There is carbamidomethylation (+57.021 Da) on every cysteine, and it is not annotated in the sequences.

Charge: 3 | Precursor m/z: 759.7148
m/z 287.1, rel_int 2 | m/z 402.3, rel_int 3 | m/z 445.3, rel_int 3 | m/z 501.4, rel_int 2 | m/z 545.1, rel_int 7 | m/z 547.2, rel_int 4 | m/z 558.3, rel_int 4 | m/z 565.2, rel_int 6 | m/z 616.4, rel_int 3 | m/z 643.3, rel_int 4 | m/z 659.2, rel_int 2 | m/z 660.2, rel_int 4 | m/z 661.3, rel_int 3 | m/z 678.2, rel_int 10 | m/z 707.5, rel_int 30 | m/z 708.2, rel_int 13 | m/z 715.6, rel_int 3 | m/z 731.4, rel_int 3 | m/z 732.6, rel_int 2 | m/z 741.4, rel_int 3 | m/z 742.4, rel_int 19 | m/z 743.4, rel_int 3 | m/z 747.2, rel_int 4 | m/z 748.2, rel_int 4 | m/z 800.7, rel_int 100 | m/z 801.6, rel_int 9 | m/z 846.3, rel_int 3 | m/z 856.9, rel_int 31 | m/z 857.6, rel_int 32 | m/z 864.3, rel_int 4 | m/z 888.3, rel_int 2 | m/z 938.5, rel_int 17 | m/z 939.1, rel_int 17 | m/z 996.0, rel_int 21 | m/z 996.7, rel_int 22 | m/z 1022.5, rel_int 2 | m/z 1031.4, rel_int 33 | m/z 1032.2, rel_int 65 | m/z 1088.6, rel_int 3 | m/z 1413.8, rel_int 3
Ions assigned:
* 643.3 = y5
* 1031.4 = y8
* 1088.6 = y9
* 1413.8 = y12
* 707.5 = y12^2
* 800.7 = y14^2
* 856.9 = y15^2
* 938.5 = y16^2
* 996.0 = y17^2
* 287.1 = b3
* 402.3 = b4
* 565.2 = b5
* 678.2 = b6
* 864.3 = b8
* 1022.5 = y18-H2O^2
* 547.2 = b5-H2O
* 660.2 = b6-H2O
* 747.2 = b7-H2O
* 846.3 = b8-H2O
Sequences that fit:
  SQADYISVPVEGPYKPAHYR, probability 90%
Mods: none
Bond coverage: 8 of 19
Precursor neutral mass: 2276.123 Da
Order not shown by the fragments: S1-A3, S7-V8, P9-E11, P13-K15, P16-R20

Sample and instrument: Sample source (organism): Oryza sativa. Recorded for this sample: material: undifferentiated cultured cells; extract: tryptic digest. The proteins underwent trypsin digestion. Instrument for these spectra: LTQ Orbitrap. Fragment tolerance: 0.5 m/z.